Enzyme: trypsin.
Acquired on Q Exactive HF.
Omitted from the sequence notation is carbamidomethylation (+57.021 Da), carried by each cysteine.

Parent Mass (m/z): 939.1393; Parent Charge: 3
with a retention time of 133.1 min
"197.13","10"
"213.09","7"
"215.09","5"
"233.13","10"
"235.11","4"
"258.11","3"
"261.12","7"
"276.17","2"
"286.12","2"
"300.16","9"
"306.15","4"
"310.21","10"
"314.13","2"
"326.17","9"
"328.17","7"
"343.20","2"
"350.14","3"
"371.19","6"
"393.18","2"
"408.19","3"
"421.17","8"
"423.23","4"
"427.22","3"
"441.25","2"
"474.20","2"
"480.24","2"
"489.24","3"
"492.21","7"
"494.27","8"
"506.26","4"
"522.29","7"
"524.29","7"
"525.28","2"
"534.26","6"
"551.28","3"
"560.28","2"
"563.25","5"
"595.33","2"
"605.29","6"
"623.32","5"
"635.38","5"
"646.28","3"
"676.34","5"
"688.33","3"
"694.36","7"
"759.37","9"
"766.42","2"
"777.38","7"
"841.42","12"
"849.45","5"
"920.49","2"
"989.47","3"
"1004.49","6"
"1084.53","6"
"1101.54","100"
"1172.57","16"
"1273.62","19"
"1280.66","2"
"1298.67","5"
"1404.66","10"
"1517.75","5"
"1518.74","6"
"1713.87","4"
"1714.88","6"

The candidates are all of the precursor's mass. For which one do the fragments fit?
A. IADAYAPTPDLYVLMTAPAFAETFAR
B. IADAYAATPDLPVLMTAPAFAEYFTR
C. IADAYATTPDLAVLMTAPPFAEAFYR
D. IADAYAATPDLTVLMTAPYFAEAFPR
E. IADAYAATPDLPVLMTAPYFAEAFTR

Choose E, IADAYAATPDLPVLMTAPYFAEAFTR.

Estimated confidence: 99%
Ion assignments: [(276.17, "y2+"), (423.23, "y3+"), (494.27, "y4+"), (623.32, "y5+"), (694.36, "y6+"), (841.42, "y7+"), (1004.49, "y8+"), (1101.54, "y9+"), (551.28, "y9++"), (1172.57, "y10+"), (1273.62, "y11+"), (1404.66, "y12+"), (1517.75, "y13+"), (759.37, "y13++"), (1713.87, "y15+"), (300.16, "b3+"), (371.19, "b4+"), (534.26, "b5+"), (605.29, "b6+"), (676.34, "b7+"), (777.38, "b8+"), (989.47, "b10+"), (1298.67, "b13+"), (1714.88, "b17+"), (1084.53, "b11-H2O+"), (1280.66, "b13-H2O+"), (343.20, "a4+"), (506.26, "a5+"), (197.13, "int(PV)"), (213.09, "int(PD)"), (233.13, "int(PY-CO)"), (235.11, "int(AY)"), (258.11, "int(ADA)"), (261.12, "int(PY)"), (306.15, "int(AYA)"), (310.21, "int(LPV)"), (314.13, "int(TPD)"), (326.17, "int(PDL)"), (350.14, "int(DAY)"), (408.19, "int(PYF)"), (421.17, "int(ADAY)"), (427.22, "int(TPDL)"), (441.25, "int(PVLM)"), (522.29, "int(PDLPV)"), (635.38, "int(PDLPVL)"), (1518.74, "y13+ iso1")]